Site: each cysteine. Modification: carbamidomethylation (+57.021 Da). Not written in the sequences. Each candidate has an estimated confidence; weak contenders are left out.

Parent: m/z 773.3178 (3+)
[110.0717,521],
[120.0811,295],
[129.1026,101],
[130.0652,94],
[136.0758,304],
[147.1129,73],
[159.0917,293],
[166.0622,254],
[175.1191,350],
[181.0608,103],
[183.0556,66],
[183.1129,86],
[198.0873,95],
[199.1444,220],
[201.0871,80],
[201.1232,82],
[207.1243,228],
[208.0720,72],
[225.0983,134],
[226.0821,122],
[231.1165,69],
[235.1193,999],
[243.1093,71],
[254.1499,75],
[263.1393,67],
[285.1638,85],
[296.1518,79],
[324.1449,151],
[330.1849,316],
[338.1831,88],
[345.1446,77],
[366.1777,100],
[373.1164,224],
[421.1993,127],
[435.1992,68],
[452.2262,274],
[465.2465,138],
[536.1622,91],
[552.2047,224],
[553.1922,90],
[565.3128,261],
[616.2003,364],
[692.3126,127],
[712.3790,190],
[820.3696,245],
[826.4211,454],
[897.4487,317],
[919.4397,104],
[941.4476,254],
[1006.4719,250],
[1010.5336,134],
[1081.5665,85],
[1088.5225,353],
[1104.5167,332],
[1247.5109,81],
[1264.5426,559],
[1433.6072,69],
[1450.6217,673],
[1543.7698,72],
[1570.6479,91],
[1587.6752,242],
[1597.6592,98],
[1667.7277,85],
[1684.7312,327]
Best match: QNM[+15.9949]EDPHWCYDNFINYR
Probability: 99%
Not ruled out: nothing close
Chemical formula: C101H136N28O32S2
Explained intensity: 65%
Bond coverage: 13 of 16
Neutral mass: 2316.932 Da
Residues whose order the peaks leave open: Q1-N2, M3-D5
Matched peaks:
[110.0717,521] (imm H),
[120.0811,295] (imm F),
[129.1026,101] (unassigned),
[130.0652,94] (unassigned),
[136.0758,304] (imm Y),
[147.1129,73] (unassigned),
[159.0917,293] (imm W),
[166.0622,254] (unassigned),
[175.1191,350] (y1+),
[181.0608,103] (unassigned),
[183.0556,66] (unassigned),
[183.1129,86] (unassigned),
[198.0873,95] (unassigned),
[199.1444,220] (unassigned),
[201.0871,80] (unassigned),
[201.1232,82] (unassigned),
[207.1243,228] (int PH-CO),
[208.0720,72] (unassigned),
[225.0983,134] (b2-H2O+),
[226.0821,122] (b2-NH3+),
[231.1165,69] (unassigned),
[235.1193,999] (int PH),
[243.1093,71] (b2+),
[254.1499,75] (unassigned),
[263.1393,67] (unassigned),
[285.1638,85] (unassigned),
[296.1518,79] (int HW-CO),
[324.1449,151] (int HW),
[330.1849,316] (unassigned),
[338.1831,88] (y2+),
[345.1446,77] (unassigned),
[366.1777,100] (unassigned),
[373.1164,224] (b3-NH3+),
[421.1993,127] (int PHW),
[435.1992,68] (y3-NH3+),
[452.2262,274] (y3+),
[465.2465,138] (unassigned),
[536.1622,91] (unassigned),
[552.2047,224] (unassigned),
[553.1922,90] (unassigned),
[565.3128,261] (y4+),
[616.2003,364] (b5-H2O+),
[692.3126,127] (unassigned),
[712.3790,190] (y5+),
[820.3696,245] (unassigned),
[826.4211,454] (y6+),
[897.4487,317] (unassigned),
[919.4397,104] (unassigned),
[941.4476,254] (y7+),
[1006.4719,250] (unassigned),
[1010.5336,134] (unassigned),
[1081.5665,85] (unassigned),
[1088.5225,353] (unassigned),
[1104.5167,332] (y8+),
[1247.5109,81] (y9-NH3+),
[1264.5426,559] (y9+),
[1433.6072,69] (y10-NH3+),
[1450.6217,673] (y10+),
[1543.7698,72] (unassigned),
[1570.6479,91] (y11-NH3+),
[1587.6752,242] (y11+),
[1597.6592,98] (unassigned),
[1667.7277,85] (unassigned),
[1684.7312,327] (y12+)

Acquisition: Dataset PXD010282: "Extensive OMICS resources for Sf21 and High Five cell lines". The study covers Spodoptera frugiperda and Trichoplusia ni. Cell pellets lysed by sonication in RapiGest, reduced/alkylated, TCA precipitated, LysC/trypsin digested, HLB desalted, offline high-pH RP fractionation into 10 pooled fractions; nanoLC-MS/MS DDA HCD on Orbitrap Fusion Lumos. The sample: strain: Sf21; material: cells; extract: tryptic peptides, high pH reversed-phase prefractionated; method: MaxQuant Andromeda peak list, HCD FTMS. Enzymatic digestion was performed using trypsin. The peak lists were processed by MaxQuant, which moves fragments of known charge to their 1+ m/z.